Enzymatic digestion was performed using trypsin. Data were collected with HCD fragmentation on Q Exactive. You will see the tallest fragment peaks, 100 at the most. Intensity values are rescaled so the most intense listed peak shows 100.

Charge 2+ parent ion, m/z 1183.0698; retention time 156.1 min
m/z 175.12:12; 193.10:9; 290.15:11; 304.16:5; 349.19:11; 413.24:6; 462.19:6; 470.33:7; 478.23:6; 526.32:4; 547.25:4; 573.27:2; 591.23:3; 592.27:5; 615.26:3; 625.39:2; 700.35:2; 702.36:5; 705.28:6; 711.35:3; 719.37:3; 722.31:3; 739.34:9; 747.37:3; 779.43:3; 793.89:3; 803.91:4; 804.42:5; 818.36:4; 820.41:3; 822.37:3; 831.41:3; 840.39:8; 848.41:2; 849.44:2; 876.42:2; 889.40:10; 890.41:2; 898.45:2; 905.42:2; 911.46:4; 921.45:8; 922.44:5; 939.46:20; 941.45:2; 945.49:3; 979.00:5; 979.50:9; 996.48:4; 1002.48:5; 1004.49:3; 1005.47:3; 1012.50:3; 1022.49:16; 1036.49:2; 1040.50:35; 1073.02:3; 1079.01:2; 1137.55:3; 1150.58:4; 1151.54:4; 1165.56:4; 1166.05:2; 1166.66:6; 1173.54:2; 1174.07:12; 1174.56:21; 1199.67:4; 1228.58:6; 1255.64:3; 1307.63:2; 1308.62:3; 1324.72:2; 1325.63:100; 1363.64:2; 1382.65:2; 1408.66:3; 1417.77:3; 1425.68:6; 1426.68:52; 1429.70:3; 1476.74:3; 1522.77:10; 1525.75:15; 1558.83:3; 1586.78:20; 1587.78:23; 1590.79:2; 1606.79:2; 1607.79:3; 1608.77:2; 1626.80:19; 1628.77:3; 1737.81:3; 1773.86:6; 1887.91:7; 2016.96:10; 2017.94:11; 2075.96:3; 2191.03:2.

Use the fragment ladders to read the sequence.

Precursor record: m/z 1183.0698 | charge 2+ | neutral mass 2364.125 Da.

y ions in order from the C-terminus, measured from water plus a proton (19.018):
y1 175.12: +156.10 = R
y2 290.15: +115.03 = D
y4 462.19: +172.04 = a gap (could be D + G, in either order)
y6 705.28: +243.09 = a gap (could be D + Q, or E + N, or G + W, in either order)
y7 818.36: +113.08 = L/I
y8 889.40: +71.04 = A
y9 1002.48: +113.08 = L/I
y11 1228.58: +226.10 = a gap (could be E + P, in either order)
y12 1325.63: +97.05 = P
y13 1426.68: +101.05 = T
y14 1525.75: +99.07 = V
y15 1626.80: +101.05 = T
y16 1773.86: +147.06 = F
y17 1887.91: +114.05 = N
y18 2016.96: +129.05 = E
Subtract the last y ion from the whole peptide (MH+): 348.17 = residues not identified by this step

b series | from N-terminus | start H+ (1.007):
b? 349.19: +348.18 = residues not identified by this step
b? 478.23: +129.04 = E
b? 592.27: +114.04 = N
b? 739.34: +147.07 = F
b? 840.39: +101.05 = T
b? 939.46: +99.07 = V
b? 1040.50: +101.04 = T
b? 1137.55: +97.05 = P
b? 1363.64: +226.09 = a gap (could be E + P, in either order)
b? 1476.74: +113.10 = L/I
b? 2191.03: +714.29 = residues not identified by this step
Between the last b ion and the whole peptide (MH+ - H2O): 156.09 = R

From these steps alone: <gap 348.18>ENFTVTP<gap 226.09>LAL<gap 243.09><gap 172.04>DR. L is written for L/I.

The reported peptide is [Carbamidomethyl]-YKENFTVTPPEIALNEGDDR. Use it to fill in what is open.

348.18 = [Carbamidomethyl]-YK (calculated 348.180)
226.09 = PE (calculated 226.095)
243.09 = NE (calculated 243.086)
172.04 = GD (calculated 172.048)
Whole peptide: calculated 2364.123 Da, measured 2364.125.

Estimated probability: 0.85
Annotated peaks:
1325.63,y12+
1426.68,y13+
1040.50,b8+
1174.56,precursor-NH3++
939.46,b7+
1626.80,y15+
1022.49,b8-H2O+
1525.75,y14+
1174.07,precursor-H2O++
175.12,y1+
290.15,y2+
349.19,b2+
2016.96,y18+
889.40,y8+
193.10,a1+
739.34,b5+
840.39,b6+
921.45,b7-H2O+
1887.91,y17+
478.23,b3+
1773.86,y16+
1228.58,y11+
462.19,y4+
705.28,y6+
922.44,b7-NH3+
592.27,b4+
1002.48,y9+
818.36,y7+
911.46,a7+
1476.74,b12+
822.37,b6-H2O+
1308.62,y12-H2O+ isotope
722.31,b5-NH3+
1073.02,y19++
1012.50,a8+
1137.55,b9+
711.35,a5+
1408.66,y13-H2O+
1608.77,y15-H2O+
2191.03,b19+
1363.64,b11+
1307.63,y12-H2O+